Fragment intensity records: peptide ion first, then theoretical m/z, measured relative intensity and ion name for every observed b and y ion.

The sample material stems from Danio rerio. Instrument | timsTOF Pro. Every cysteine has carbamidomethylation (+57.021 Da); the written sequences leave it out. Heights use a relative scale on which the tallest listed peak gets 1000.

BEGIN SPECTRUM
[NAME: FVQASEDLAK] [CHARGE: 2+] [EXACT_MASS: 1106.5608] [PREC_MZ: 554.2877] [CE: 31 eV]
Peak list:
218.150|239 (y2), 247.144|543 (b2), 331.234|696 (y3)
375.203|663 (b3), 446.240|728 (b4), 446.261|880 (y4)
575.304|1000 (y5), 662.314|848 (b6), 662.336|793 (y6)
733.373|837 (y7), 777.341|228 (b7), 861.431|750 (y8)
960.500|109 (y9)
END SPECTRUM

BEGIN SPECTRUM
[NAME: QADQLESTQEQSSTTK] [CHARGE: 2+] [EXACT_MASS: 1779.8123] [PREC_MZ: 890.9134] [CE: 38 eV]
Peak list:
248.160|626 (y2), 315.130|507 (b3), 349.208|360 (y3)
436.240|573 (y4), 443.188|333 (b4), 523.272|1000 (y5)
556.273|547 (b5), 651.331|533 (y6), 685.315|787 (b6)
772.347|560 (b7), 780.373|733 (y7), 873.395|880 (b8)
908.432|293 (y8), 1009.480|573 (y9), 1096.512|894 (y10)
1225.554|240 (y11)
END SPECTRUM

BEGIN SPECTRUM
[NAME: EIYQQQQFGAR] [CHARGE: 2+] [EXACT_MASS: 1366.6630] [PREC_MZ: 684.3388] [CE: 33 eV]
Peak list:
243.134|932 (b2), 303.178|339 (y3), 406.197|475 (b3)
450.246|966 (y4), 534.256|796 (b4), 578.305|1000 (y5)
662.314|186 (b5), 706.363|390 (y6), 790.373|220 (b6)
834.422|441 (y7), 962.480|407 (y8)
END SPECTRUM

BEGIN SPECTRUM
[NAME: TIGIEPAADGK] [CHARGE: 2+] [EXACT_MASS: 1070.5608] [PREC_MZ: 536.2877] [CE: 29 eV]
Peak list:
272.160|794 (b3), 319.161|485 (y3), 390.198|824 (y4)
461.235|353 (y5), 514.287|912 (b5), 558.288|588 (y6)
687.331|323 (y7), 800.415|544 (y8), 857.436|1000 (y9)
END SPECTRUM

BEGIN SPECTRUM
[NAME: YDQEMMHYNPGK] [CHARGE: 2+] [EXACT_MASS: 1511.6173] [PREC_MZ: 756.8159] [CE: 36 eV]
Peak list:
279.098|329 (b2), 301.187|1000 (y3), 407.156|234 (b3)
415.230|285 (y4), 536.199|240 (b4), 578.293|247 (y5)
667.239|70 (b5), 715.352|266 (y6), 798.280|57 (b6)
846.393|190 (y7), 935.339|209 (b7), 977.433|82 (y8)
1098.402|171 (b8), 1106.476|171 (y9), 1212.445|63 (b9)
END SPECTRUM

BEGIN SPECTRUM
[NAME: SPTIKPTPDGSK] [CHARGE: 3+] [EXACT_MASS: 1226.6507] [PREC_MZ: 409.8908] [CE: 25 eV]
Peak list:
252.127|986 (y5^2+), 264.163|324 (b5^2+), 291.166|338 (y3)
399.224|324 (b4), 406.193|634 (y4), 415.224|873 (y8^2+)
471.766|437 (y9^2+), 503.246|1000 (y5), 522.290|761 (y10^2+)
541.280|831 (b11^2+), 570.817|563 (y11^2+), 604.294|634 (y6)
624.372|141 (b6), 701.346|634 (y7), 829.441|338 (y8)
942.525|437 (y9)
END SPECTRUM

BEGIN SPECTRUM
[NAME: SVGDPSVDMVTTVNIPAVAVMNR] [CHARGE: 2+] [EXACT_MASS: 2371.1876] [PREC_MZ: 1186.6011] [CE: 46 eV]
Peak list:
289.162|619 (y2), 359.156|619 (b4), 420.202|206 (y3)
456.209|577 (b5), 519.271|598 (y4), 543.241|464 (b6)
590.308|732 (y5), 642.309|660 (b7), 689.376|186 (y6)
757.336|124 (b8), 760.413|217 (y7), 857.466|258 (y8)
888.377|227 (b9), 970.550|103 (y9), 987.445|247 (b10)
1084.593|454 (y10), 1088.493|1000 (b11), 1183.662|113 (y11)
1284.709|196 (y12), 1288.609|268 (b13), 1385.757|196 (y13)
END SPECTRUM

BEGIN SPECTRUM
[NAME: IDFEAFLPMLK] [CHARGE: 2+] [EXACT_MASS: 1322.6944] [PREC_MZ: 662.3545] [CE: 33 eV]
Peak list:
229.118|243 (b2), 260.197|162 (y2), 376.187|206 (b3)
391.237|371 (y3), 488.290|1000 (y4), 505.229|162 (b4)
576.266|44 (b5), 601.374|533 (y5), 723.335|77 (b6)
748.443|298 (y6), 819.480|283 (y7), 836.419|37 (b7)
948.522|132 (y8), 1064.512|110 (b9), 1095.591|44 (y9)
1210.618|81 (y10)
END SPECTRUM

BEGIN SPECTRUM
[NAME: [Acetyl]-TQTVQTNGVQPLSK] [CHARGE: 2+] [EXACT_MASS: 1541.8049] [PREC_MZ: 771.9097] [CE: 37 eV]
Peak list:
234.145|455 (y2), 272.124|89 (b2), 373.172|241 (b3)
444.282|1000 (y4), 472.240|473 (b4), 572.340|482 (y5)
600.299|295 (b5), 671.409|268 (y6), 701.346|357 (b6)
728.430|268 (y7), 842.473|170 (y8), 872.411|179 (b8)
943.521|491 (y9), 1071.579|348 (y10), 1170.648|196 (y11)
END SPECTRUM

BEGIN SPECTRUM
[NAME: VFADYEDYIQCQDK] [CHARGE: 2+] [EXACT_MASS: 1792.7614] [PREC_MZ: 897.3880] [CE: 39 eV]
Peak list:
247.144|251 (b2), 262.140|257 (y2), 318.181|354 (b3)
390.198|251 (y3), 433.208|337 (b4), 550.229|1000 (y4)
596.271|274 (b5), 678.288|497 (y5), 725.314|211 (b6)
791.372|389 (y6), 840.341|223 (b7), 954.435|63 (y7)
1003.404|74 (b8), 1069.462|320 (y8), 1116.488|57 (b9)
1198.505|286 (y9), 1244.547|223 (b10), 1361.568|171 (y10)
1476.595|274 (y11), 1547.632|206 (y12)
END SPECTRUM

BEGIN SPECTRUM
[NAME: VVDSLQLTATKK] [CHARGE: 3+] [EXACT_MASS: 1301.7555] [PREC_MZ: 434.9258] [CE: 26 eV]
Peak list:
275.208|271 (y2), 314.171|111 (b3), 376.255|271 (y3)
395.245|186 (y7^2+), 401.203|266 (b4), 447.293|206 (y4)
451.787|317 (y8^2+), 495.303|507 (y9^2+), 514.287|95 (b5)
548.340|1000 (y5), 552.817|382 (y10^2+), 602.351|75 (y11^2+)
642.346|186 (b6), 661.424|940 (y6), 755.430|156 (b7)
789.483|281 (y7), 902.567|216 (y8), 989.599|50 (y9)
END SPECTRUM

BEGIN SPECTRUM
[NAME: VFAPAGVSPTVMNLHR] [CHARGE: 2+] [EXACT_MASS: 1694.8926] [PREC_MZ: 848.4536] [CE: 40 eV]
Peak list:
247.144|383 (b2), 312.178|188 (y2), 318.181|534 (b3)
415.234|108 (b4), 425.262|253 (y3), 486.271|103 (b5)
539.305|208 (y4), 543.293|268 (b6), 642.361|493 (b7)
670.345|127 (y5), 729.393|196 (b8), 769.414|67 (y6)
826.446|31 (b9), 870.461|45 (y7), 927.493|42 (b10)
967.514|1000 (y8), 1026.562|12 (b11), 1054.546|955 (y9)
1153.615|43 (y10), 1157.602|31 (b12), 1210.636|84 (y11)
1271.645|35 (b13), 1281.673|46 (y12), 1378.726|66 (y13)
1384.729|25 (b14), 1449.763|12 (y14), 1596.832|39 (y15)
END SPECTRUM

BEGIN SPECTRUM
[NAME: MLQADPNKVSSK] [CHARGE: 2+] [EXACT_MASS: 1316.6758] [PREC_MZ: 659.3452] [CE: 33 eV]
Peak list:
234.145|147 (y2), 245.132|194 (b2), 321.177|150 (y3)
373.190|24 (b3), 420.245|152 (y4), 444.228|52 (b4)
548.340|31 (y5), 559.254|147 (b5), 662.383|157 (y6)
759.436|1000 (y7), 770.350|34 (b7), 874.463|178 (y8)
898.445|58 (b8), 945.500|231 (y9), 997.514|84 (b9)
1073.559|121 (y10), 1084.546|55 (b10), 1171.578|100 (b11)
1186.643|26 (y11)
END SPECTRUM

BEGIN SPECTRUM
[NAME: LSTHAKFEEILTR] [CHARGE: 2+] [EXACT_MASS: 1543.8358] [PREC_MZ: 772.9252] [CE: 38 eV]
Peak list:
439.230|783 (b4), 502.335|717 (y4), 510.267|650 (b5)
631.377|933 (y5), 638.362|1000 (b6), 760.420|550 (y6)
785.430|533 (b7), 907.488|700 (y7), 1035.583|550 (y8)
1043.516|417 (b9), 1106.620|383 (y9)
END SPECTRUM